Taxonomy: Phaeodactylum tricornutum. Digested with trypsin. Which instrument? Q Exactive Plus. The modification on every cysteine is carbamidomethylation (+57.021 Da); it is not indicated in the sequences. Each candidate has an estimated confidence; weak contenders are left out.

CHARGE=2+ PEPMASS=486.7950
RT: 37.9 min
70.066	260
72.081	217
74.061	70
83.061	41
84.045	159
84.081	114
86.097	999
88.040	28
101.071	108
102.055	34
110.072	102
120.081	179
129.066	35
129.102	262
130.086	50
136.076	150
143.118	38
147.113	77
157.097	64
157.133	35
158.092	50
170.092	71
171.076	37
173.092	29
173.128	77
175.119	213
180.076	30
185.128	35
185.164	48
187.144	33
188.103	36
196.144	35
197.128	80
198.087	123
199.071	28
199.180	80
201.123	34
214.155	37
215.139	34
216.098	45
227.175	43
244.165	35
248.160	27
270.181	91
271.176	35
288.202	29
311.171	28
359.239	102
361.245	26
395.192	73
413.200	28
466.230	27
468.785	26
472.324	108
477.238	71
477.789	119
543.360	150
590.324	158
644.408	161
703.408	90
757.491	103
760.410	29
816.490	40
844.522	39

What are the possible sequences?
QSLTAIAIR
Confidence: 0.99
Not ruled out: none in contention

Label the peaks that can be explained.
74.061 → imm. T
84.045 → imm. Q-NH3
86.097 → imm. L/I
101.071 → a1
157.133 → int. AI-CO
158.092 → y1-NH3
173.092 → int. TA
173.128 → int. SL-CO
175.119 → y1
185.128 → int. AI
187.144 → int. LT-CO
188.103 → a2
197.128 → int. LT-H2O
198.087 → b2-H2O
199.071 → b2-NH3
201.123 → int. SL
215.139 → int. LT
216.098 → b2
271.176 → y2-NH3
288.202 → y2
311.171 → b3-H2O
359.239 → y3
413.200 → b4-NH3
472.324 → y4
477.789 → precursor-H2O++
543.360 → y5
644.408 → y6
757.491 → y7
844.522 → y8

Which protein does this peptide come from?
Aquaporin (PTTT1_LOCUS5136, A0A8J9S026), residues 190 to 198 (other genes whose proteins hold it: 1).

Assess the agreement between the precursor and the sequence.
From the calculated m/z, 486.7955, an error of -1.0 ppm follows.